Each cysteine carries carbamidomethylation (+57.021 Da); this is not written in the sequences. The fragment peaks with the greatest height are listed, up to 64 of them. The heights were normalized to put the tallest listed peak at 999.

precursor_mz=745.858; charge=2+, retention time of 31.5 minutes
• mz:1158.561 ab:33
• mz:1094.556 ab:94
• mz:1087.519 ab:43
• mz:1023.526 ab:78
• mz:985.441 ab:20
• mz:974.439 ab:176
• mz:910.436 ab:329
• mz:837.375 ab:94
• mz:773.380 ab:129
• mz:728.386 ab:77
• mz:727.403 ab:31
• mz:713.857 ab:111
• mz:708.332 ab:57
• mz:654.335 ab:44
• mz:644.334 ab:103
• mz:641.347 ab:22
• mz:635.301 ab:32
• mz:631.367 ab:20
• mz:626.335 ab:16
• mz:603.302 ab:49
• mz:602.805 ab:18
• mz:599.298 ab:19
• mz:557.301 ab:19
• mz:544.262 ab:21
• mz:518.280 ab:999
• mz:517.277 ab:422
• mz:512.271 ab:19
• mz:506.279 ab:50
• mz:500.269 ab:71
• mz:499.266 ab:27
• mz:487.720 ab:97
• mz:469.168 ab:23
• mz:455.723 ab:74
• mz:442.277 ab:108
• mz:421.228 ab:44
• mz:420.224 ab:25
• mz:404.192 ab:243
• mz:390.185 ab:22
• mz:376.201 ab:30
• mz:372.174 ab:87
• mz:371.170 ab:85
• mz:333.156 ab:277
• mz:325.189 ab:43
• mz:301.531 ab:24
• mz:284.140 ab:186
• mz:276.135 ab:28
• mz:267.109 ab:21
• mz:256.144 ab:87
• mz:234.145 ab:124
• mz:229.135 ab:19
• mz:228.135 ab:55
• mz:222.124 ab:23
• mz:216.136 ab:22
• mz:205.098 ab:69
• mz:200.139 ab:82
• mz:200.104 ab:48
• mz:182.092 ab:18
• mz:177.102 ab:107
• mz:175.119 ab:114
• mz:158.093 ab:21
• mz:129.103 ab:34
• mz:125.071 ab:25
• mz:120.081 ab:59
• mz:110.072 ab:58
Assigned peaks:
| m/z | ion |
|---|---|
| 110.072 | H immonium |
| 120.081 | F immonium |
| 158.093 | y1-NH3 |
| 175.119 | y1 |
| 177.102 | a2 |
| 205.098 | b2 |
| 333.156 | b3 |
| 376.201 | a4 |
| 404.192 | b4 |
| 442.277 | y4-CH4SO |
| 455.723 | y8-CH4SO++ |
| 469.168 | internal HESD |
| 487.720 | y8++ |
| 499.266 | b5-H2O |
| 506.279 | y4 |
| 517.277 | b5 |
| 544.262 | y9++ |
| 557.301 | y5-CH4SO |
| 603.302 | y5-H2O |
| 635.301 | y11-NH3++ |
| 644.334 | y6-CH4SO |
| 654.335 | b6 |
| 708.332 | y6 |
| 713.857 | parent-CH4SO++ |
| 773.380 | y7-CH4SO |
| 837.375 | y7 |
| 910.436 | y8-CH4SO |
| 974.439 | y8 |
| 985.441 | b9 |
| 1023.526 | y9-CH4SO |
| 1087.519 | y9 |
| 1094.556 | y10-CH4SO |
| 1158.561 | y10 |
Peptide call: GFQAIHESDM[+15.9949]ALR (near certain, 99%)
Formula: C63H99N19O21S; Intensity explained: 57%; Residues whose order the peaks leave open: G1-F2, S8-D9, M10-L12

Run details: The sample was obtained from Streptomyces peucetius subsp. caesius. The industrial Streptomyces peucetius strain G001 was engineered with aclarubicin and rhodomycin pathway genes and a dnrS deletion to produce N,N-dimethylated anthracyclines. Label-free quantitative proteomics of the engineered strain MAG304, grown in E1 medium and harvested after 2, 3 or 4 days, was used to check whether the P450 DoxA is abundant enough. Proteolysis: trypsin. Which instrument and fragmentation? Q Exactive HF and HCD.